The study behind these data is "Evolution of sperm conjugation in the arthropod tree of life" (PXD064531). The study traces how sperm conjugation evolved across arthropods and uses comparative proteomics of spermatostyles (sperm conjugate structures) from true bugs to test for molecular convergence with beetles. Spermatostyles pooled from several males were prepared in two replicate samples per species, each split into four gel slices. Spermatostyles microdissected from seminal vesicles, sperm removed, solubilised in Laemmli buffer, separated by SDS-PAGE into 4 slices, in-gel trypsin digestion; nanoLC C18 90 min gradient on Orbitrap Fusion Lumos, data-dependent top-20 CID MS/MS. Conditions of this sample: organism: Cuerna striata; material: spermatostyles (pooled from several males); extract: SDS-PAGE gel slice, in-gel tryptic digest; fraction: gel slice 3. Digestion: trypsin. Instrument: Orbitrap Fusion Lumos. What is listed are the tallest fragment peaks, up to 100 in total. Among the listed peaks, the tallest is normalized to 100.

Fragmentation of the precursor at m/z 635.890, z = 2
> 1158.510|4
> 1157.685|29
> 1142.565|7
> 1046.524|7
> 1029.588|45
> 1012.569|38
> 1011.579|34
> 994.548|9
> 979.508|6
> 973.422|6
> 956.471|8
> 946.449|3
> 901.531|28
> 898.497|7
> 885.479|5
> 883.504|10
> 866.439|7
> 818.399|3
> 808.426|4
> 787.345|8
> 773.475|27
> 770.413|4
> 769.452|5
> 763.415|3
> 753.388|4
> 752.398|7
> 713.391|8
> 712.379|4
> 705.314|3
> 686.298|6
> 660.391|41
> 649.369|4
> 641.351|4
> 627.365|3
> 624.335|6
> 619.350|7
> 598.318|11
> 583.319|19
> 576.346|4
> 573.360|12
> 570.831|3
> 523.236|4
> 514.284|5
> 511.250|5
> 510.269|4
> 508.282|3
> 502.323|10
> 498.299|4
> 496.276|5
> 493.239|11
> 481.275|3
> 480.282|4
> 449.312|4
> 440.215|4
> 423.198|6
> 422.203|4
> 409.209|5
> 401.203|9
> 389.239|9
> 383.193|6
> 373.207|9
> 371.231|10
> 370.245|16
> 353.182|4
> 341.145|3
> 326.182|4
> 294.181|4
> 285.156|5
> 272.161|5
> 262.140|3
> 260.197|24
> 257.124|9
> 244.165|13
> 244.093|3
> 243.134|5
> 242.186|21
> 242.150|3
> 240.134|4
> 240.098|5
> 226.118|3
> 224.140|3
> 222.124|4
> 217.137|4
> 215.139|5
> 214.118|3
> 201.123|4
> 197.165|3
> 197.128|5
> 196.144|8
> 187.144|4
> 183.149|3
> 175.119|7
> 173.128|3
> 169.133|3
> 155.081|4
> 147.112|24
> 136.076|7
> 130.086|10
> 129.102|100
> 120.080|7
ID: LKQQISALELK
Estimated probability: 99%
PTMs: none; Elemental formula: C57H103N15O17; Calculated monoisotopic mass: 1269.7656 Da; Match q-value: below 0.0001; Neutral mass: 1269.765 Da; Stretches of unproven order: none
Assigned peaks:
y1-H2O+ 129.102
y1-NH3+ 130.086
y1+ 147.112
int. IS-CO 173.128
int. IS 201.123
int. LE-CO 215.139
int. QI 242.150
b2+ 242.186
int. LE 243.134
int. QQ 257.124
y2+ 260.197
int. ISA 272.161
b3+ 370.245
y3-H2O+ 371.231
y3+ 389.239
int. SALE 401.203
b4-NH3+ 481.275
b4+ 498.299
y4+ 502.323
y10-NH3++ 570.831
y5+ 573.360
y6+ 660.391
b7+ 769.452
y7+ 773.475
y8+ 901.531
b9-NH3+ 994.548
b9+ 1011.579
y9-NH3+ 1012.569
y9+ 1029.588
y10+ 1157.685
Further peaks fit a co-eluting peptide: LGQWTYSDSSK (2+), giving y5+ 523.236, y6+ 686.298, y7+ 787.345, y8+ 973.422, y10+ 1158.510